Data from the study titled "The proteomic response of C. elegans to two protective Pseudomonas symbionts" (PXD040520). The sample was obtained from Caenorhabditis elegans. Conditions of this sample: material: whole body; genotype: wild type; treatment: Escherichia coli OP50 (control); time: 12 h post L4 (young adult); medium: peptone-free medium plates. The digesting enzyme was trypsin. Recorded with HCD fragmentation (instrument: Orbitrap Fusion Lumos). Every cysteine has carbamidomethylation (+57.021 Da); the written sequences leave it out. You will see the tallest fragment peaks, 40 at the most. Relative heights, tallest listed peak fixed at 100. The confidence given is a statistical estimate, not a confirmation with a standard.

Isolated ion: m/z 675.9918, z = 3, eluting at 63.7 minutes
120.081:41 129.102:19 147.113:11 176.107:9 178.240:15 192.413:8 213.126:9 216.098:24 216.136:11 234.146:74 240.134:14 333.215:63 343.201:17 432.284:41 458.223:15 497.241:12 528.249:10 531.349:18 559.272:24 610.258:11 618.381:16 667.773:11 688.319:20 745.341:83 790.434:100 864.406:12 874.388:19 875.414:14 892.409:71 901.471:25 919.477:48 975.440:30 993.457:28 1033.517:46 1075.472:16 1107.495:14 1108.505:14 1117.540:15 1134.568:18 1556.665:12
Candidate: KETAEEGFTNEDGSVVVSK
Estimated probability: 99%
Not ruled out: -
Elemental formula: C85H136N22O35; Theoretical neutral mass: 2024.9538 Da; Mass error: -0.1 ppm; Intensity explained: 86%; Backbone bonds with an ion: 13 of 18; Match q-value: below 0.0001; Protein: AO13 ankyrin (unc-44, Q17343); Location: 1830-1848; Precursor neutral mass: 2024.954 Da
Ions assigned: 147.113 [y1], 234.146 [y2], 333.215 [y3], 432.284 [y4], 531.349 [y5], 618.381 [y6], 790.434 [y8], 919.477 [y9], 1033.517 [y10], 1134.568 [y11], 559.272 [b5], 688.319 [b6], 745.341 [b7], 892.409 [b8], 993.457 [b9], 1107.495 [b10], 129.102 [y1-18], 216.136 [y2-18], 901.471 [y9-18], 1117.540 [y11-17], 240.134 [b2-18], 975.440 [b9-18], 610.258 [b11-17^2], 667.773 [b12-17^2], 216.098 [internal TN], 343.201 [internal GSVV], 120.081 [imm(F)], 1108.505 [b10 13C]